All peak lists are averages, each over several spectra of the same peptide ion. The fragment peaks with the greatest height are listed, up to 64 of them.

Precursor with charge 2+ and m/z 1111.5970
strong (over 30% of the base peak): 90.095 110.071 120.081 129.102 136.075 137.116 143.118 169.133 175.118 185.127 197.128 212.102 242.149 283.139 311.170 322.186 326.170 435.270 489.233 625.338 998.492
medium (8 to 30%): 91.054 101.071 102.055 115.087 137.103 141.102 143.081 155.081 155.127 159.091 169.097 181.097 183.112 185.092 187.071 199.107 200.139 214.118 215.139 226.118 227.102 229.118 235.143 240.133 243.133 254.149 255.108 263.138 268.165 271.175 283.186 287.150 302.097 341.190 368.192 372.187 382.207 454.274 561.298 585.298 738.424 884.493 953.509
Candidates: {"VAAASAGGIVGSLSQSQLGNLGEK[+8.0142]": 0.90}
Mods: a heavy SILAC label on K24 | Explained intensity: 21% | Cleavages seen: 8 of 23 | Organism: Escherichia coli | Residues the ladder does not order: V1-A3, A4-G8, I9-Q15, S16-Q17, G19-N20, G22-E23
Identified fragments:
- 242.15: b3
- 137.12: y1-H2O
- 625.34: y6
- 143.12: a2
- 738.42: y7
- 101.07: Imm-Q
- 155.13: y1
- 341.19: y3
- 382.21: b5-H2O
- 454.27: y4
- 102.06: Imm-E
- 953.51: y9
- 585.30: b8

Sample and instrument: Source species: Escherichia coli. Frag. method: HCD.